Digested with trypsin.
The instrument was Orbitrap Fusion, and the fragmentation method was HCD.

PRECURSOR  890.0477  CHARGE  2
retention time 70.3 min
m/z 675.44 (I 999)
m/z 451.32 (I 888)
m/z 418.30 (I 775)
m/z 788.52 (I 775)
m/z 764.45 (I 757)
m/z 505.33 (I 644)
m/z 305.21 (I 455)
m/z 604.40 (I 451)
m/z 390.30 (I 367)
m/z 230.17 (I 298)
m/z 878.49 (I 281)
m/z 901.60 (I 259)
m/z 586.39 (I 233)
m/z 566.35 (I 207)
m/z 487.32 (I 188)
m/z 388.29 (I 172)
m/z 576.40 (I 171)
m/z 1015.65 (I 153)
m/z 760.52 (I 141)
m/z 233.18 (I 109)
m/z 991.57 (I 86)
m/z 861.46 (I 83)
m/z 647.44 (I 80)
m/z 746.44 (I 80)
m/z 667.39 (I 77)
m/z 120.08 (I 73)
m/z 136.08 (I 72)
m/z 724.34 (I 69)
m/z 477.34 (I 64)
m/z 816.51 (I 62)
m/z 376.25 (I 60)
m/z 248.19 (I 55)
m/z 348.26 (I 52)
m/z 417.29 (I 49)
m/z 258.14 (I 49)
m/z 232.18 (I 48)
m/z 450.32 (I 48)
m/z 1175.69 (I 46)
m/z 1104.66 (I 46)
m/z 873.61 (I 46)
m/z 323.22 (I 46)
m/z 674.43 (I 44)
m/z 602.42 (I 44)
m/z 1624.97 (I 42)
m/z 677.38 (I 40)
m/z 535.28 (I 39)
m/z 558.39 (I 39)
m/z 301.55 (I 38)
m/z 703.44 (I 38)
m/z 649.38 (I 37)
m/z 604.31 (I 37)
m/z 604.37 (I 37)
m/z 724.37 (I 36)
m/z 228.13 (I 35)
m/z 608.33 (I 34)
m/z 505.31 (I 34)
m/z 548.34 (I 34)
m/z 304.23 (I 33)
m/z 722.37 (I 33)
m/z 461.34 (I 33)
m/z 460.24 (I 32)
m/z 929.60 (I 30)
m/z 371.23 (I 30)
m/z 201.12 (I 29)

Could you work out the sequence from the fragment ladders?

Precursor record: m/z 890.0477 | charge 2+ | neutral mass 1778.081 Da.

y ladder (C-terminus first), start = water + proton (19.018):
y1 451.32: +432.30 = K(+304.21)
y2 566.35: +115.03 = D
y3 667.39: +101.04 = T
y4 764.45: +97.06 = P
y5 878.49: +114.04 = N
y6 991.57: +113.08 = L/I
y7 1104.66: +113.09 = L/I
y8 1175.69: +71.03 = A
Between the last y ion and the whole peptide (MH+): 603.40 = a gap (residues unknown)

b series, N-terminal end first, starting from the mass of a proton (1.007):
b1 418.30: +417.29 = L/I with the terminal +304.21
b2 505.33: +87.03 = S
b3 604.40: +99.07 = V
b4 675.44: +71.04 = A
b5 788.52: +113.08 = L/I
b6 901.60: +113.08 = L/I
b7 1015.65: +114.05 = N

The peptide in the match is (+304.21)-LSVALINPTDK(+304.21), at 1778.080 Da by calculation. The mass differences alone cannot distinguish L from I.

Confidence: 99%
Peak assignments:
internal-IN: 228.13
internal-SVA: 258.14
whole tag: 305.21
internal-SVAL: 371.23
a1: 390.30
b1: 418.30
y1: 451.32
a2: 477.34
b2-18: 487.32
b2: 505.33
y2-18: 548.34
y2: 566.35
a3: 576.40
b3-18: 586.39
b3: 604.40
a4: 647.44
y3-18: 649.38
y3: 667.39
b4: 675.44
y4-18: 746.44
a5: 760.52
y4: 764.45
b5: 788.52
y5-17: 861.46
a6: 873.61
y5: 878.49
b6: 901.60
y6: 991.57
b7: 1015.65
y7: 1104.66
y8: 1175.69